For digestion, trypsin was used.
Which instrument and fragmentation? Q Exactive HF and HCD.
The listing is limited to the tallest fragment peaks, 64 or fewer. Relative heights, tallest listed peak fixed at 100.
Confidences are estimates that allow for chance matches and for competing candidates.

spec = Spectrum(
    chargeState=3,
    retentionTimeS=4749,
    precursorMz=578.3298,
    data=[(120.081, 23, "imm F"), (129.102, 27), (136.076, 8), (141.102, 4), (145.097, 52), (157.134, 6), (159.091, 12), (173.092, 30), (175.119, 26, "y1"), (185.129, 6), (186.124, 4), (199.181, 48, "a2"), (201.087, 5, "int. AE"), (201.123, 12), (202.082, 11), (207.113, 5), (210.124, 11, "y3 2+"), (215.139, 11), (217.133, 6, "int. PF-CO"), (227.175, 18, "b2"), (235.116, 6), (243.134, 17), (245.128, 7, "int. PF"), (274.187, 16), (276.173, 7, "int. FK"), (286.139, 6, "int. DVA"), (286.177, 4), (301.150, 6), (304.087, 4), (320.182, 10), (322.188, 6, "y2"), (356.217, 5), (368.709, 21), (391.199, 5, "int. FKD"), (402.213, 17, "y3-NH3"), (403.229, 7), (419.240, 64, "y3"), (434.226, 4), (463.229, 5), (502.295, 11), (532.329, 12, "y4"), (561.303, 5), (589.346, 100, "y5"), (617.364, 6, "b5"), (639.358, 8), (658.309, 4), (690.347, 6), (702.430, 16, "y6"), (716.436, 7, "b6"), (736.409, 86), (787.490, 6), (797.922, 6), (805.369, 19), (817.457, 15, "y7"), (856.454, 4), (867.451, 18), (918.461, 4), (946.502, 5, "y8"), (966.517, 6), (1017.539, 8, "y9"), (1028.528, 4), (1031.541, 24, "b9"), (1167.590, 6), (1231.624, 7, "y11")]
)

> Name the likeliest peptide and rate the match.
LIFKDVAEDLGLPFR (high, 90%)
Likely also present: TALELWKDALSNVMPHVEVR, 4+, precursor 577.81. Ions: b2 at 173.092, y2 at 274.187, b3 at 286.177, y3 at 403.229, y4 at 502.295, y5 at 639.358, y6 at 736.409, y7 at 867.451, y8 at 966.517, y10 at 1167.590